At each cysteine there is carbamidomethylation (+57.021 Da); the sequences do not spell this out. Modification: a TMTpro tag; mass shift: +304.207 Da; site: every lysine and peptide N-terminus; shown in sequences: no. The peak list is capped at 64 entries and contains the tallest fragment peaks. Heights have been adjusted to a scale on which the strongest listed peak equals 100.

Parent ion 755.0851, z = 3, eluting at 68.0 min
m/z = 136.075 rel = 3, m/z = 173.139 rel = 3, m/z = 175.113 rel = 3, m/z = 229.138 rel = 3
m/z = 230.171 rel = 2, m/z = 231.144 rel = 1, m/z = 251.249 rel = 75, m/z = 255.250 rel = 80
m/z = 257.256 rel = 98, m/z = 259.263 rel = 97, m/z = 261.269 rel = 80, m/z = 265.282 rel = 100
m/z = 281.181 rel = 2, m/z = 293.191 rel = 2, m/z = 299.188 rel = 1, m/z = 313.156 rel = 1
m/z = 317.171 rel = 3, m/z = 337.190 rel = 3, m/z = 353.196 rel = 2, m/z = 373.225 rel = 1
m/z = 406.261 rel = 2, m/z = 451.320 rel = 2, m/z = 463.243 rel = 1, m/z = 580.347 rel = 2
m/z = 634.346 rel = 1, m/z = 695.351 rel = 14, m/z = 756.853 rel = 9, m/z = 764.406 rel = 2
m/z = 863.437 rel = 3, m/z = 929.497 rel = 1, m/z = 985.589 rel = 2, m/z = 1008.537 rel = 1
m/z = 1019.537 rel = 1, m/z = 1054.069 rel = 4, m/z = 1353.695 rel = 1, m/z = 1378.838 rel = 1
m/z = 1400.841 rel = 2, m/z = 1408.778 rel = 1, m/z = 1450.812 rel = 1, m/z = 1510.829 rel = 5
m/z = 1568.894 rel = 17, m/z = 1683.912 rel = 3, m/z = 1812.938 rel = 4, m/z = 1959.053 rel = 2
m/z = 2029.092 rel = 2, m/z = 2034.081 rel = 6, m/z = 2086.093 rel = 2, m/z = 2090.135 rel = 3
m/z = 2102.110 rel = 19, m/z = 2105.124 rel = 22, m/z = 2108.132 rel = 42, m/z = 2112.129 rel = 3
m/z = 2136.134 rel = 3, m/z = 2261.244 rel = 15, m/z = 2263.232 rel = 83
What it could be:
* TSSDPACVEKEK, 90%
Modified residues: only the fixed ones | Formula: C78[13C]21H166N18[15N]6O32S | Monoisotopic mass: 2262.2347 Da | Share of listed intensity explained: 15% | Bond coverage: 4 of 11 | Neutral mass: 2262.233 Da | Residues the ladder does not order: S2-D4, P5-A6, C7-E11
Peak assignments:
m/z = 136.075 rel = 3 annotation = n/a, m/z = 173.139 rel = 3 annotation = n/a, m/z = 175.113 rel = 3 annotation = n/a, m/z = 229.138 rel = 3 annotation = n/a
m/z = 230.171 rel = 2 annotation = n/a, m/z = 231.144 rel = 1 annotation = n/a, m/z = 251.249 rel = 75 annotation = n/a, m/z = 255.250 rel = 80 annotation = n/a
m/z = 257.256 rel = 98 annotation = n/a, m/z = 259.263 rel = 97 annotation = n/a, m/z = 261.269 rel = 80 annotation = n/a, m/z = 265.282 rel = 100 annotation = n/a
m/z = 281.181 rel = 2 annotation = n/a, m/z = 293.191 rel = 2 annotation = n/a, m/z = 299.188 rel = 1 annotation = n/a, m/z = 313.156 rel = 1 annotation = n/a
m/z = 317.171 rel = 3 annotation = n/a, m/z = 337.190 rel = 3 annotation = n/a, m/z = 353.196 rel = 2 annotation = n/a, m/z = 373.225 rel = 1 annotation = n/a
m/z = 406.261 rel = 2 annotation = b1, m/z = 451.320 rel = 2 annotation = y1, m/z = 463.243 rel = 1 annotation = n/a, m/z = 580.347 rel = 2 annotation = n/a
m/z = 634.346 rel = 1 annotation = n/a, m/z = 695.351 rel = 14 annotation = b4, m/z = 756.853 rel = 9 annotation = n/a, m/z = 764.406 rel = 2 annotation = n/a
m/z = 863.437 rel = 3 annotation = b6, m/z = 929.497 rel = 1 annotation = y11^2, m/z = 985.589 rel = 2 annotation = n/a, m/z = 1008.537 rel = 1 annotation = n/a
m/z = 1019.537 rel = 1 annotation = n/a, m/z = 1054.069 rel = 4 annotation = n/a, m/z = 1353.695 rel = 1 annotation = n/a, m/z = 1378.838 rel = 1 annotation = n/a
m/z = 1400.841 rel = 2 annotation = n/a, m/z = 1408.778 rel = 1 annotation = n/a, m/z = 1450.812 rel = 1 annotation = n/a, m/z = 1510.829 rel = 5 annotation = n/a
m/z = 1568.894 rel = 17 annotation = y8, m/z = 1683.912 rel = 3 annotation = n/a, m/z = 1812.938 rel = 4 annotation = b11, m/z = 1959.053 rel = 2 annotation = n/a
m/z = 2029.092 rel = 2 annotation = n/a, m/z = 2034.081 rel = 6 annotation = n/a, m/z = 2086.093 rel = 2 annotation = n/a, m/z = 2090.135 rel = 3 annotation = n/a
m/z = 2102.110 rel = 19 annotation = n/a, m/z = 2105.124 rel = 22 annotation = n/a, m/z = 2108.132 rel = 42 annotation = n/a, m/z = 2112.129 rel = 3 annotation = n/a
m/z = 2136.134 rel = 3 annotation = n/a, m/z = 2261.244 rel = 15 annotation = n/a, m/z = 2263.232 rel = 83 annotation = prec

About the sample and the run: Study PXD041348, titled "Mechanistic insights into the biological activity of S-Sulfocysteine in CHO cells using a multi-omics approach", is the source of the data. The sample analysed here came from Cricetulus griseus. Recorded for this sample: run type: fraction series; strain: CHO-K1 GS; material: cells; extract: tryptic peptides, high pH reversed-phase fraction; fraction: fraction 2. The enzyme used for digestion was trypsin. The experiment used timsTOF Pro as its mass spectrometer.